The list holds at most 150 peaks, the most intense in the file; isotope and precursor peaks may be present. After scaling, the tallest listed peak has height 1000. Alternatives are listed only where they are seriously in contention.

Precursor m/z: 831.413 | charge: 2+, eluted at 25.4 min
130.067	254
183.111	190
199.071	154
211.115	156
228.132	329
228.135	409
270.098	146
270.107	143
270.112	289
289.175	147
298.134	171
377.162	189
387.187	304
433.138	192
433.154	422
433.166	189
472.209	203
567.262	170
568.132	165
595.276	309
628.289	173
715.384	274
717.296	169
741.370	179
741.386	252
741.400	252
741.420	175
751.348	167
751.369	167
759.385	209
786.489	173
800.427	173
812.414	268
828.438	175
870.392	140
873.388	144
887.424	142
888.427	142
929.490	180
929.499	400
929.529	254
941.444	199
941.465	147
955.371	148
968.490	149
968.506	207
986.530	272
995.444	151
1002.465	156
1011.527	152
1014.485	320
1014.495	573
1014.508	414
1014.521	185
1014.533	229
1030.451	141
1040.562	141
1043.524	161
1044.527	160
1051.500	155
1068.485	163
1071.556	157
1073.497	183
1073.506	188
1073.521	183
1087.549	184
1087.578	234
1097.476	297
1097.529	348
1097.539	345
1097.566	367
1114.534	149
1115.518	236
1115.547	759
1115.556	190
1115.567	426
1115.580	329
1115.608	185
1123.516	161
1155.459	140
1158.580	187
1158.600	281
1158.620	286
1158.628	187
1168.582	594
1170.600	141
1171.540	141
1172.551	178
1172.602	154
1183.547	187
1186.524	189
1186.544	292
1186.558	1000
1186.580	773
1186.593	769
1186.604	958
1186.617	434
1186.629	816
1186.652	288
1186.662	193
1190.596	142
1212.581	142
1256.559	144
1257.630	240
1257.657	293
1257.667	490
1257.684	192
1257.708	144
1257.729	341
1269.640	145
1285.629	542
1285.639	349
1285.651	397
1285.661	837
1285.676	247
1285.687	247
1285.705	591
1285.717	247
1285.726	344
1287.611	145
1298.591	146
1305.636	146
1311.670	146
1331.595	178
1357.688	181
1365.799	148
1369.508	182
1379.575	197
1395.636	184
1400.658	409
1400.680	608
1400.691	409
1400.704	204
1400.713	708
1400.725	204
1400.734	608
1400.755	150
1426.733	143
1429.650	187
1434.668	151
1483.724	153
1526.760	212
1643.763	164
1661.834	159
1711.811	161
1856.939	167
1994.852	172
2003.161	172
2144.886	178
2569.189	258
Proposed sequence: LNEDLRSWTAVDTAA
Estimated confidence: very high
PTMs: none
Molecular formula: C71H112N20O26
Theoretical neutral mass: 1660.8057 Da
Bonds covered: 11 of 14
Protein's organism: Homo sapiens
Precursor neutral mass: 1660.811 Da
Explained peaks:
b10	1186.580
b9	1115.547
b12	1400.680
b10-18	1168.582
b8	1014.495
b2	228.135
b11	1285.651
b9-18	1097.539
a11	1257.657
b6	741.386
b4	472.209
y4	377.162
a10	1158.580
a9	1087.549
b7	828.438
a7	800.427
b13^2	751.369
y11-18	1172.602
b13-18	1483.724
y13	1434.668
y12	1305.636
y12-18	1287.611
y11	1190.596

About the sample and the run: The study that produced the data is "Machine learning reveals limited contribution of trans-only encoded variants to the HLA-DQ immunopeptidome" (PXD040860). Taxonomy: Homo sapiens. Conditions of this sample: run type: fraction series; strain: IHW09031; material: HLA-homozygous B lymphoblastoid cells; medium: RPMI with 15% fetal bovine serum and sodium pyruvate; extract: HLA-DQ-bound peptides (SPVL3 antibody affinity eluate); fraction: RP-HPLC fraction 21. Digestion protocol: none (no protease). The measurements were made on TripleTOF 5600.